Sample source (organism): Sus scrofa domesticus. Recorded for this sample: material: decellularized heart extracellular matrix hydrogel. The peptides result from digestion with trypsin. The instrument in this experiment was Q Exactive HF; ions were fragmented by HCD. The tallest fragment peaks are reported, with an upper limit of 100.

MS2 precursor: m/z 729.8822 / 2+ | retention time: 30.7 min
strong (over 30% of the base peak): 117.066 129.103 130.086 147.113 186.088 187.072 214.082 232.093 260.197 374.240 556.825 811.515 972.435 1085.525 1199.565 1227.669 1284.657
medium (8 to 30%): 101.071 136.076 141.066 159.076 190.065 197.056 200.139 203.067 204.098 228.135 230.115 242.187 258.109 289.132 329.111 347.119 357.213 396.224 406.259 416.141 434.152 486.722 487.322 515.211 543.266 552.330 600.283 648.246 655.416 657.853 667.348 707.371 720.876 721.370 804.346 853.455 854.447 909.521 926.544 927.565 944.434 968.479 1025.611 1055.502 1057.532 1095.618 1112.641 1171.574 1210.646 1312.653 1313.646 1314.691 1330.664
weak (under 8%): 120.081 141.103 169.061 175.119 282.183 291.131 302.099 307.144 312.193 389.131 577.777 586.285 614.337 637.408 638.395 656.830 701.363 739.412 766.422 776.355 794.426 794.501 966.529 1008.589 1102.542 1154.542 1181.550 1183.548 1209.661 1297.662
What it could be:
1. [Carbamidomethyl]-SSDSVDRPALNLK 0.85
2. other 0.15
PTMs: carbamidomethylation on the N-terminus
Calculated monoisotopic mass: 1457.7474 Da
Mass error: +1.7 ppm
Matched intensity: 76%
Cleavages seen: 11 of 12
Observed mass: 1457.750 Da
Residues the ladder does not order: P8-A9
Matched peaks:
* 147.113 = y1
* 260.197 = y2
* 374.240 = y3
* 487.322 = y4
* 655.416 = y6
* 811.515 = y7
* 406.259 = y7 2+
* 926.544 = y8
* 1025.611 = y9
* 1112.641 = y10
* 556.825 = y10 2+
* 1227.669 = y11
* 614.337 = y11 2+
* 1314.691 = y12
* 657.853 = y12 2+
* 232.093 = b2
* 347.119 = b3
* 434.152 = b4
* 648.246 = b6
* 804.346 = b7
* 972.435 = b9
* 486.722 = b9 2+
* 1085.525 = b10
* 543.266 = b10 2+
* 1199.565 = b11
* 600.283 = b11 2+
* 1312.653 = b12
* 656.830 = b12 2+
* 129.103 = y1-H2O
* 130.086 = y1-NH3
* 242.187 = y2-H2O
* 357.213 = y3-NH3
* 638.395 = y6-NH3
* 909.521 = y8-NH3
* 1008.589 = y9-NH3
* 1095.618 = y10-NH3
* 1209.661 = y11-H2O
* 1210.646 = y11-NH3
* 1297.662 = y12-NH3
* 214.082 = b2-H2O
* 329.111 = b3-H2O
* 416.141 = b4-H2O
* 515.211 = b5-H2O
* 1181.550 = b11-H2O
* 117.066 = a1
* 204.098 = a2
* 776.355 = a7
* 1057.532 = a10
* 1171.574 = a11
* 1284.657 = a12
* 720.876 = prec-H2O 2+
* 721.370 = prec-NH3 2+
* 200.139 = int LN-CO
* 203.067 = int SD
* 228.135 = int LN
* 282.183 = int PAL
* 396.224 = int PALN
* 1313.646 = b12 13C